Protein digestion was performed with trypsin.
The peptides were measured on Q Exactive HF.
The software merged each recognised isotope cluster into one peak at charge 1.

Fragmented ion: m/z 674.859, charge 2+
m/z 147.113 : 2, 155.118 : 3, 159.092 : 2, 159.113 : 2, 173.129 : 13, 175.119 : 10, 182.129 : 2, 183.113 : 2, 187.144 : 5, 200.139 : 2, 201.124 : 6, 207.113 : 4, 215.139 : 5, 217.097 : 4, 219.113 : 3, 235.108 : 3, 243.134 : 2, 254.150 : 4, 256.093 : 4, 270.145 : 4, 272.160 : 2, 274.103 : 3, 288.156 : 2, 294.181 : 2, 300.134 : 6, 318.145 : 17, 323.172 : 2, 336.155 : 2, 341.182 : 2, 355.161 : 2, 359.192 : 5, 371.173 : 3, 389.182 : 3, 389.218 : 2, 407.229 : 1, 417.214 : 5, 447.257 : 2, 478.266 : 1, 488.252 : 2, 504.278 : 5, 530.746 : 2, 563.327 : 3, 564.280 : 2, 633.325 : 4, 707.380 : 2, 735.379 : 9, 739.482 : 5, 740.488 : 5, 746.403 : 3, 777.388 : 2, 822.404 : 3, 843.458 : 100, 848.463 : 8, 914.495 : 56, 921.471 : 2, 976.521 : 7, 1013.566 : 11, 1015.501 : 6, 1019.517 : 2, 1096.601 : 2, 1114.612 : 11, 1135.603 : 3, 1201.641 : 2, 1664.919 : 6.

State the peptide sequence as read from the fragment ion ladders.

The neutral mass of the precursor (m/z 674.859, 2+) is 1347.703 Da.

The y-ion series, read from the C-terminus, with a start of 19.018 (water plus a proton):
y1 175.119: +156.101 = R
y ion 504.278: +329.159 = residues not identified by this step
y ion 633.325: +129.047 = E
y ion 746.403: +113.078 = L/I
y ion 843.458: +97.055 = P
y ion 914.495: +71.037 = A
y ion 1013.566: +99.071 = V
y ion 1114.612: +101.046 = T
y ion 1201.641: +87.029 = S
From: last y ion; to: whole peptide (MH+); difference: 147.07 = F

b series (read from the N-terminus; start 1.007, a proton):
b2 235.108: +234.101 = a gap that may be A + Y, or F + S, or H + P (this step gives no order)
b3 336.155: +101.047 = T

These singly charged ions give only part of the sequence: FSTVAPLE<329.159>R. I and L are not distinguished.

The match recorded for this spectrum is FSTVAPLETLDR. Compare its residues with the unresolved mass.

- TLD: calculated 329.159, observed 329.159
Whole peptide: calculated 1347.703 Da, measured 1347.703.

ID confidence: near certain
Peak assignments: 173.129 = int TV-CO, 175.119 = y(1), 183.113 = int TV-H2O, 187.144 = int TL-CO, 201.124 = int TV, 207.113 = a(2), 215.139 = int TL, 217.097 = b(2)-H2O, 235.108 = b(2), 243.134 = int LE, 254.150 = int TVA-H2O, 270.145 = int STV-H2O, 272.160 = int TVA, 288.156 = int STV, 318.145 = b(3)-H2O, 336.155 = b(3), 359.192 = int STVA, 417.214 = b(4)-H2O, 488.252 = b(5)-H2O, 504.278 = y(4), 633.325 = y(5), 746.403 = y(6), 843.458 = y(7), 914.495 = y(8), 1013.566 = y(9), 1096.601 = y(10)-H2O, 1114.612 = y(10), 1201.641 = y(11)